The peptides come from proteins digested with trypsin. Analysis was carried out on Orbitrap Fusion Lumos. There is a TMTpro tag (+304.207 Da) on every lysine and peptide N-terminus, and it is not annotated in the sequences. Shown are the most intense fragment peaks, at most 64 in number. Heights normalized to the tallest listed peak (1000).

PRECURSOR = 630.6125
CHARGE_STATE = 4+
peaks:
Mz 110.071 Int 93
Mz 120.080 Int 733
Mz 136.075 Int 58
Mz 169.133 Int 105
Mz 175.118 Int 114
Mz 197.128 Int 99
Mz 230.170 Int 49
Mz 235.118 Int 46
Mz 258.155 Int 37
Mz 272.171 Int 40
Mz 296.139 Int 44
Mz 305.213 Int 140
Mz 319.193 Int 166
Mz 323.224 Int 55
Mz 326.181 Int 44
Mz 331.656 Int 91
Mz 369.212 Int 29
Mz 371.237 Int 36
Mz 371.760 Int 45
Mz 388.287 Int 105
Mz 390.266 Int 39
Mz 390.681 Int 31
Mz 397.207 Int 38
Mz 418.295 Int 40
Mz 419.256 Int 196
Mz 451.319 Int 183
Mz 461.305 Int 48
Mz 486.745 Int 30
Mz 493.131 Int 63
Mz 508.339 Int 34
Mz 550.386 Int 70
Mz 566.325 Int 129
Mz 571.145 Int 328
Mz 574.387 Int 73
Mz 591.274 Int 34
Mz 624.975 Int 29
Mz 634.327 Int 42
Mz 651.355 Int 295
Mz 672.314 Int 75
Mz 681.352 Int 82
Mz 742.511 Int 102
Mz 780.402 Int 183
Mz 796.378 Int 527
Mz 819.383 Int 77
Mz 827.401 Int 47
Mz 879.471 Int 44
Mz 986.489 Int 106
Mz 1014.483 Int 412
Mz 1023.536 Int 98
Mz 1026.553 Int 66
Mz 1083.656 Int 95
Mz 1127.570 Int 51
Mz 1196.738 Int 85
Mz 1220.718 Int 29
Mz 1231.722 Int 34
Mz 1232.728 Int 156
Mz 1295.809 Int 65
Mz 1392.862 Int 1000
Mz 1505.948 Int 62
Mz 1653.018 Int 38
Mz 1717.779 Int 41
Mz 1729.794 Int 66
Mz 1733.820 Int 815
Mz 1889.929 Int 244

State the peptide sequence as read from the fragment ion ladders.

Precursor neutral mass is 2518.421 Da (m/z 630.6125, charge state 4+).

y series, C-terminal end first, starting from the mass of water plus a proton (19.018):
y1 175.118: +156.100 = R
y? 651.355: +476.237 = an unresolved gap
y? 1083.656: +432.301 = K(+304.21)
y? 1196.738: +113.082 = L/I
y? 1295.809: +99.071 = V
y? 1392.862: +97.053 = P
y? 1505.948: +113.086 = L/I
y? 1653.018: +147.070 = F
From the last y ion up to MH+: 866.41 = an unresolved gap

b series, read from the N-terminus, beginning at a proton (1.007):
b1 419.256: +418.249 = N with the terminal +304.21
b2 566.325: +147.069 = F
b3 681.352: +115.027 = D
b4 796.378: +115.026 = D
b6 1014.483: +218.105 = perhaps A + F (order unknown)
b7 1127.570: +113.087 = L/I

b 796.378 plus y 1653.018 differs from the neutral mass plus two protons by 71.04 = A

What the steps support is NFDDAFLPVLK{476.237}R; they leave the rest open. Leu and Ile weigh the same, so both are written L.

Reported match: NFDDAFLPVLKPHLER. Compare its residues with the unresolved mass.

476.237: PHLE, 476.238 by calculation
The peptide's calculated mass is 2518.419 Da.

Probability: 99%
Marked peaks:
H immonium	110.071
F immonium	120.080
internal PV-CO	169.133
y1	175.118
internal PV	197.128
internal PH	235.118
cleaved tag	305.213
y5++	326.181
b1	419.256
b2	566.325
y5-NH3	634.327
y5	651.355
b3	681.352
internal PVLK	742.511
b4	796.378
a6	986.489
b6	1014.483
y6	1083.656
b7	1127.570
y7	1196.738
y8	1295.809
y9	1392.862
y10	1505.948
y11	1653.018